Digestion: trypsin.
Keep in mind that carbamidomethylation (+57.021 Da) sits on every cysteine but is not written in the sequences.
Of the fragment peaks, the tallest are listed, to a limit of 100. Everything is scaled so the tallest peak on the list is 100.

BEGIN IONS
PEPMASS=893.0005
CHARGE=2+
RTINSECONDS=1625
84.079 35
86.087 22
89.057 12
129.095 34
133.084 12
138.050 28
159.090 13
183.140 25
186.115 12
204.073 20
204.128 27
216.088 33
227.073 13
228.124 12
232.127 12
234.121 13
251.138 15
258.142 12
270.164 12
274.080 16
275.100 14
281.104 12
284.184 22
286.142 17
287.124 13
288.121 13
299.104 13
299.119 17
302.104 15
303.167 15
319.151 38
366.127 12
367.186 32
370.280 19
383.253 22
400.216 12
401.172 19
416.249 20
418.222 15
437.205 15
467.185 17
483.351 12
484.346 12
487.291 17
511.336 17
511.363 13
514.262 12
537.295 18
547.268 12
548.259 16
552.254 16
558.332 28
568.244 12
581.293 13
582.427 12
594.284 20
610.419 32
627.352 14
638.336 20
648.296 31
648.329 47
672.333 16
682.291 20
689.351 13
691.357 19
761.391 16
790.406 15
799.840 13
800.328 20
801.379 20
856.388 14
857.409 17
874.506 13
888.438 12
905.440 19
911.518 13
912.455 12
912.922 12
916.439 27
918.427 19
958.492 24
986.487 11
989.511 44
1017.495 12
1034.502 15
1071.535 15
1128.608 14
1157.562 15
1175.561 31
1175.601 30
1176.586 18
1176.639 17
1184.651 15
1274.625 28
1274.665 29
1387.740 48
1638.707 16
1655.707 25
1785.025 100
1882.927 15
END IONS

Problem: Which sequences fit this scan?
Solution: KVGILVWDLITEVN[Deamidated]GK (confidence 0.95)

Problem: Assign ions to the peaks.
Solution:
418.22 y(4)
547.27 y(5)
648.33 y(6)
761.39 y(7)
989.51 y(9)
1175.60 y(10)
1274.67 y(11)
1387.74 y(12)
511.36 b(5)
610.42 b(6)
911.52 b(8)
400.22 y(4)-H2O
1157.56 y(10)-H2O
582.43 a(6)
84.08 immonium K-NH3
159.09 immonium W

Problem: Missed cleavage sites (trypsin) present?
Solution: Yes, 1: after K1.

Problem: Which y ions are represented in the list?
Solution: y4, y5, y6, y7, y9, y10, y11 and y12.